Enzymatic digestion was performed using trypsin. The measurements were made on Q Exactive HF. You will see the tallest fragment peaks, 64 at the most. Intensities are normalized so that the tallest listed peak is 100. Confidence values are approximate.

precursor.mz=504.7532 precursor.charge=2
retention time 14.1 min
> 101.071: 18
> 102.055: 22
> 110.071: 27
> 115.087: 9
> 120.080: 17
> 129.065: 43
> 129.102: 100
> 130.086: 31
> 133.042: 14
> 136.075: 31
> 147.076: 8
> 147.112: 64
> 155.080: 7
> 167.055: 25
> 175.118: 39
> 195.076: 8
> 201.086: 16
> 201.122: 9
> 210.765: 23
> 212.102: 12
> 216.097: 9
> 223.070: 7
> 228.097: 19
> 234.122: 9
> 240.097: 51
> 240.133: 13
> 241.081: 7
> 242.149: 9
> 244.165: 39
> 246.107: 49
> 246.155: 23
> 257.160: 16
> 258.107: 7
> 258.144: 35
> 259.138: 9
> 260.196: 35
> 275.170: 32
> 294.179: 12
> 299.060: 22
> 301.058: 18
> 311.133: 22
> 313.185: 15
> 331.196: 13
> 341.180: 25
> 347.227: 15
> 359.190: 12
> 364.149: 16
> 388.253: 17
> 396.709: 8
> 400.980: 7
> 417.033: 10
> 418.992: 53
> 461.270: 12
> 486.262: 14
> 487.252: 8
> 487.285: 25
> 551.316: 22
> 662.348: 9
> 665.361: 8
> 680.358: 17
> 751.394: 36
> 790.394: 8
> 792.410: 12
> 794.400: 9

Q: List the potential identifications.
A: EQAEYIQK (99%)

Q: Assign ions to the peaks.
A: 147.112 [y1]; 275.170 [y2]; 388.253 [y3]; 551.316 [y4]; 680.358 [y5]; 751.394 [y6]; 258.107 [b2]; 129.102 [y1-H2O]; 130.086 [y1-NH3]; 257.160 [y2-H2O]; 258.144 [y2-NH3]; 662.348 [y5-H2O]; 240.097 [b2-H2O]; 241.081 [b2-NH3]; 311.133 [b3-H2O]; 102.055 [a1]; 364.149 [internal AEY]; 101.071 [imm(Q)]; 136.075 [imm(Y)]

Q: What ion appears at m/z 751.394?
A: Identity of m/z 751.394: y6 - the last 6 residues (AEYIQK), charge 1+.

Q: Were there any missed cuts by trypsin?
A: No, none.

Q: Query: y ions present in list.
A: y1, y2, y3, y4, y5 and y6.

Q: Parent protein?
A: Aminopeptidase NAALADL1 (LOC116299362, A0A6P8I5P1, Actinia tenebrosa), residues 113 to 120.